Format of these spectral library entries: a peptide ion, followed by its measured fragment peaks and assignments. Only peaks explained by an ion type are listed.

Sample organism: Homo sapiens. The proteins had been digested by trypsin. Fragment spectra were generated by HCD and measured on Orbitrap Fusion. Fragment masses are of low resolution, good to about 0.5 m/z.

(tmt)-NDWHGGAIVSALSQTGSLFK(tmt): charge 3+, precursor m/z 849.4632
• 230.24; 19 b2 2+
• 344.24; 4 b1
• 376.30; 37 y1
• 377.22; 7 y1 M+1
• 391.78; 10 b4 2+
• 420.29; 8 b5 2+
• 448.88; 33 b6 2+
• 459.34; 20 b2
• 484.39; 100 b7 2+
• 523.42; 34 y2
• 524.35; 5 y2 M+1
• 540.89; 55 b8 2+
• 590.54; 27 b9 2+
• 617.42; 4 a3
• 624.98; 43 b10-H2O 2+
• 634.06; 18 b10 2+
• 636.54; 13 y3
• 637.43; 5 y3 M+1
• 645.42; 8 b3
• 646.38; 4 b3 M+1
• 660.55; 27 b11-H2O 2+
• 669.57; 14 b11 2+
• 723.58; 10 y4
• 724.48; 4 y4 M+1
• 760.64; 10 b13-H2O 2+
• 769.51; 5 b13 2+
• 780.57; 35 y5
• 781.58; 8 y5 M+1
• 782.47; 11 b4
• 783.51; 4 b4 M+1
• 821.51; 4 b5-H2O
• 881.61; 29 y6
• 882.71; 8 y6 M+1
• 896.56; 5 b6
• 967.54; 14 b7
• 992.64; 7 y7-NH3
• 1009.68; 10 y7
• 1010.75; 5 y7 M+1
• 1080.64; 15 b8
• 1081.66; 13 b8 M+1
• 1096.71; 25 y8
• 1097.67; 9 y8 M+1
• 1179.67; 5 b9
• 1209.85; 8 y9
• 1266.81; 4 b10
• 1337.78; 4 b11
• 1367.91; 7 y11
Confidence in the match: 99%

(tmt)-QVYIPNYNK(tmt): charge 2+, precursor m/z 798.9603
• 136.06; 15 immonium Y
• 330.29; 23 a1
• 358.26; 50 b1
• 376.30; 35 y1
• 377.28; 11 y1 M+1
• 429.36; 15 a2
• 457.37; 46 b2
• 473.37; 8 y2-NH3
• 489.50; 9 y6 2+
• 490.37; 19 y2
• 592.49; 16 a3
• 620.47; 85 b3
• 621.42; 21 b3 M+1
• 653.52; 20 y3
• 733.53; 48 b4
• 734.60; 13 b4 M+1
• 750.46; 7 y4-NH3
• 767.34; 39 y4
• 847.52; 14 y5-NH3
• 848.51; 8 y5-NH3 M+1
• 864.56; 100 y5
• 865.67; 20 y5 M+1
• 977.63; 17 y6
• 1140.68; 12 y7
• 1239.76; 10 y8
Confidence in the match: 99%

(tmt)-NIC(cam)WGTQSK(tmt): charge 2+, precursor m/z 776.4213
• 159.15; 5 immonium W
• 316.29; 23 a1
• 344.26; 100 b1
• 376.31; 39 y1
• 377.31; 6 y1 M+1
• 429.35; 50 a2
• 440.35; 4 b2-NH3
• 457.37; 56 b2
• 458.39; 7 b2 M+1
• 463.36; 44 y2
• 573.47; 6 y3-H2O
• 574.40; 9 y3-NH3
• 589.42; 22 a3
• 591.46; 29 y3
• 592.39; 5 y3 M+1
• 617.38; 73 b3
• 618.38; 9 b3 M+1
• 692.44; 25 y4
• 749.52; 71 y5
• 750.42; 10 y5 M+1
• 767.84; 41 prec-H2O 2+
• 803.48; 27 b4
• 804.40; 6 b4 M+1
• 860.52; 23 b5
• 917.51; 10 y6-H2O
• 918.46; 6 y6-H2O M+1
• 933.57; 12 a6
• 935.60; 54 y6
• 936.61; 7 y6 M+1
• 943.53; 5 b6-H2O
• 961.56; 19 b6
• 1061.66; 7 a7
• 1071.60; 5 b7-H2O
• 1077.58; 4 y7-H2O
• 1078.60; 7 y7-NH3
• 1089.63; 24 b7
• 1095.66; 67 y7
• 1096.59; 7 y7 M+1
• 1148.69; 5 a8
• 1176.64; 11 b8
• 1208.72; 30 y8
• 1209.70; 6 y8 M+1
Confidence in the match: 99%

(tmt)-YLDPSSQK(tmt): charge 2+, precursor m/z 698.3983
• 365.30; 17 a1
• 376.34; 28 y1
• 377.35; 5 y1 M+1
• 388.28; 5 y5 2+
• 393.26; 38 b1
• 478.37; 8 a2
• 487.32; 8 y2-NH3
• 504.38; 8 y2
• 506.41; 21 b2
• 591.43; 12 y3
• 592.48; 4 y3 M+1
• 621.40; 90 b3
• 622.38; 11 b3 M+1
• 678.46; 9 y4
• 689.53; 11 prec-H2O 2+
• 757.47; 6 y5-H2O
• 775.54; 100 y5
• 776.53; 10 y5 M+1
• 805.50; 4 b5
• 874.52; 5 b6-H2O
• 890.54; 15 y6
• 892.57; 6 b6
• 1003.60; 12 y7
Confidence in the match: 99%